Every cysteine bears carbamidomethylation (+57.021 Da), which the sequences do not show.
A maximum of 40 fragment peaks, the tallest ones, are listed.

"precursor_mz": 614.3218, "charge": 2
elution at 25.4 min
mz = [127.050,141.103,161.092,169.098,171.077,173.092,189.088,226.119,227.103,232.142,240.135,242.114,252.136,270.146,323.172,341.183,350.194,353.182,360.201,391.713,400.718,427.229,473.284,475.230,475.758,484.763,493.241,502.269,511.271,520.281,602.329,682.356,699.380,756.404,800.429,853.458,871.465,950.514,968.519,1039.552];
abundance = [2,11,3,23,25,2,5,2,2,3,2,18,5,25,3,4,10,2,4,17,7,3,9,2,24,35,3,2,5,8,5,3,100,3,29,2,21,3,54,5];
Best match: TSAPATPEIQGR [0.99]
Modified residues: none
Error: +2.9 ppm
Bond coverage: 9 of 11
Protein: Innate immunity activator protein (INAVA, Q3KP66)
Order not shown by the fragments: T1-S2, G11-R12
Peak annotations: 232.142 y2; 360.201 y3; 473.284 y4; 602.329 y5; 699.380 y6; 350.194 y6^2+; 800.429 y7; 400.718 y7^2+; 871.465 y8; 968.519 y9; 484.763 y9^2+; 1039.552 y10; 520.281 y10^2+; 189.088 b2; 682.356 y6-NH3; 391.713 y7-H2O^2+; 853.458 y8-H2O; 427.229 y8-H2O^2+; 950.514 y9-H2O; 475.758 y9-H2O^2+; 171.077 b2-H2O; 242.114 b3-H2O; 161.092 a2; 141.103 internal AP-CO; 169.098 internal AP; 173.092 internal AT; 227.103 internal PE; 240.135 internal APA; 252.136 internal PAT-H2O; 270.146 internal PAT; 341.183 internal APAT

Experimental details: The sample comes from Homo sapiens. The digesting enzyme was trypsin. Fragmentation was done with HCD.